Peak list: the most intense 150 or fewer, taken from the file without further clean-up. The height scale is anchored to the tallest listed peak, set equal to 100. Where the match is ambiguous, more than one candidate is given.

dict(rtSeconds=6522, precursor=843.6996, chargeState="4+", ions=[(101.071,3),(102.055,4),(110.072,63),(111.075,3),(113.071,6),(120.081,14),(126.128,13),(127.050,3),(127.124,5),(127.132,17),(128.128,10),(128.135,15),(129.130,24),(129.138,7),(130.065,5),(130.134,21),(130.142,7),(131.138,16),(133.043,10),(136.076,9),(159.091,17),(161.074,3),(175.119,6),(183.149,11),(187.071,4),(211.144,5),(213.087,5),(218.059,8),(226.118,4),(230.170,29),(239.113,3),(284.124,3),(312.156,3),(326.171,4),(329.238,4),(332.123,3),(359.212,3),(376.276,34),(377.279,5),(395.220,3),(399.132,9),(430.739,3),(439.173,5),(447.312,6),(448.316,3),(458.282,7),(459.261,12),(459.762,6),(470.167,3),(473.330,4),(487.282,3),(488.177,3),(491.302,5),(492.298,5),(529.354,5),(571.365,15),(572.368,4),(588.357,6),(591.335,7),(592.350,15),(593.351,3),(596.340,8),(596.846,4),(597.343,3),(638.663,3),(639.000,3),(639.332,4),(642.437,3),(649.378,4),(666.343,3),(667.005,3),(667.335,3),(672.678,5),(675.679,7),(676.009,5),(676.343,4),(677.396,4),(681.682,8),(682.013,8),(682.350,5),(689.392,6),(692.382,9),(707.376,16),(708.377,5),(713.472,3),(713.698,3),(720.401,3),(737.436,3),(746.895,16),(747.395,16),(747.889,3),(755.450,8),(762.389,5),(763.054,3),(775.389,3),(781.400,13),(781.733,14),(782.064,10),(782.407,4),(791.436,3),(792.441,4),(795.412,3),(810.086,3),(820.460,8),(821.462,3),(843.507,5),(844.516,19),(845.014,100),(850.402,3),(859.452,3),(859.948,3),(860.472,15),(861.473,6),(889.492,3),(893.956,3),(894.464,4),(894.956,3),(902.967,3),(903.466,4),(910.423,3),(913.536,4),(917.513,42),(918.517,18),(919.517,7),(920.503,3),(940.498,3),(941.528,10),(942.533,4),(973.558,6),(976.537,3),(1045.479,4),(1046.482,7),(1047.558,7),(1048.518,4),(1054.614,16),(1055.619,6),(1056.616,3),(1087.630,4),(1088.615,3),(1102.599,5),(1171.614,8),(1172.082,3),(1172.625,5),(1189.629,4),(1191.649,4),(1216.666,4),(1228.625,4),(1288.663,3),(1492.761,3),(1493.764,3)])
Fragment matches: 376.28: y1 +K[TMT6plex], 491.30: y2 +D, 592.35: y3 +T, 707.38: y4 +D, 820.46: y5 +L, 917.51: y6 +P, 459.26: y6++, 1087.63: y8 +GL, 1216.67: y9 +E, 940.50: y15++, 359.21: b1 +[TMT6plex]-E, 458.28: b2 +V, 571.37: b3 +L, 755.45: b5 +PS, 941.53: b6 +W, 1054.61: b7 +L, 596.34: b8++ +H, 746.90: b10++ +WD, 795.41: b11++ +P, 859.45: b12++ +Q, 902.97: b13++ +S, 681.68: b15+++ +HT, 762.39: b17+++ +LE, 781.40: b18+++ +G, 737.44: b5-H2O, 893.96: b13-H2O++, 913.54: a6, 183.15: internal-LP-CO, 187.07: internal-EG, 211.14: internal-LP, 213.09: internal-DP, 226.12: internal-PQ, 239.11: internal-HT, 326.17: internal-PLD, 439.17: internal-HWD, 101.07: Imm-Q, 102.06: Imm-E, 110.07: Imm-H, 159.09: Imm-W, 230.17: cleaved tag, 126.13: reporter, 127.12: reporter, 127.13: reporter, 128.13: reporter, 128.14: reporter, 129.13: reporter, 129.14: reporter, 130.13: reporter, 130.14: reporter, 131.14: reporter, 111.08: Imm-H isotope, 377.28: y1 isotope, 459.76: y6++ isotope, 572.37: b3 isotope, 593.35: y3 isotope, 596.85: b8++ isotope, 597.34: b8++ 2nd isotope, 682.01: b15+++ isotope, 682.35: b15+++ 2nd isotope, 708.38: y4 isotope, 747.40: b10++ isotope, 781.73: b18+++ isotope, 782.06: b18+++ 2nd isotope, 821.46: y5 isotope, 859.95: b12++ isotope, 894.46: b13-H2O++ isotope, 903.47: b13++ isotope, 918.52: y6 isotope, 919.52: y6 2nd isotope, 942.53: b6 isotope, 1055.62: b7 isotope, 1056.62: b7 2nd isotope
Call: [TMT6plex]-EVLPSWLHWDPQSHTLEGLPLDTDK[TMT6plex]
Match confidence: near certain
Chemical formula: C149[13C]8H237N35[15N]2O45; Precursor error: +2.7 ppm; Backbone bonds with an ion: 21 of 24; Protein match: Dystroglycan 1 (DAG1, Q9TSZ6); Protein's organism: Canis lupus; Neutral mass: 3370.769 Da; Stretches of unproven order: P4-S5, W9-D10, H14-T15

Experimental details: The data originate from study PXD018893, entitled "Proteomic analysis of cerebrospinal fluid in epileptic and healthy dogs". Origin (species): Canis lupus familiaris. The sample: material: cerebrospinal fluid. The digesting enzyme was trypsin. Acquisition was done on Q Exactive Plus.